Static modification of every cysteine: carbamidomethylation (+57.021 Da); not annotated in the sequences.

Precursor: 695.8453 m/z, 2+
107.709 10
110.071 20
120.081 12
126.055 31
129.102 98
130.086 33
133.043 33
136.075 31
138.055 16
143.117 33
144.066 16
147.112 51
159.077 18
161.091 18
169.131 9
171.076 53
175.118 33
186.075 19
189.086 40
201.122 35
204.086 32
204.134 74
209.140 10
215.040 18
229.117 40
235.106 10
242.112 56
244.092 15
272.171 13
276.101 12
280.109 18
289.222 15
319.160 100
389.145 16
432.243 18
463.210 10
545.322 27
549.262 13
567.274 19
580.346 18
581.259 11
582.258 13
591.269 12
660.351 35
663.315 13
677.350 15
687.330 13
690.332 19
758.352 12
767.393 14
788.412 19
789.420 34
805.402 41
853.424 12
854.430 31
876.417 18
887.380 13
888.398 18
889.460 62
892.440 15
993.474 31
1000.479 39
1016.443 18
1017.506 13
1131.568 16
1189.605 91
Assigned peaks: 129.102 [y1-H2O], 130.086 [y1-NH3], 147.112 [y1], 161.091 [a2], 171.076 [b2-H2O], 189.086 [b2], 204.134 [y2], 242.112 [b3-H2O], 319.160 [y3], 432.243 [y4], 545.322 [y5], 660.351 [y6], 687.330 [p-NH3²⁺], 788.412 [y7], 889.460 [y8], 1000.479 [y9-NH3], 1017.506 [y9], 1131.568 [y10]
Shortlist:
1. TSANQTQDLIDGK	99%
Modified residues: none; Formula: C56H95N17O24; Theoretical neutral mass: 1389.6736 Da; Precursor error: +1.8 ppm; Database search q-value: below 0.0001

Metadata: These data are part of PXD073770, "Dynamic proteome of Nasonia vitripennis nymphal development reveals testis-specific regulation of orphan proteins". The sample originates from Nasonia vitripennis. The protein sample was treated with trypsin for digestion. The instrument used was Q Exactive HF.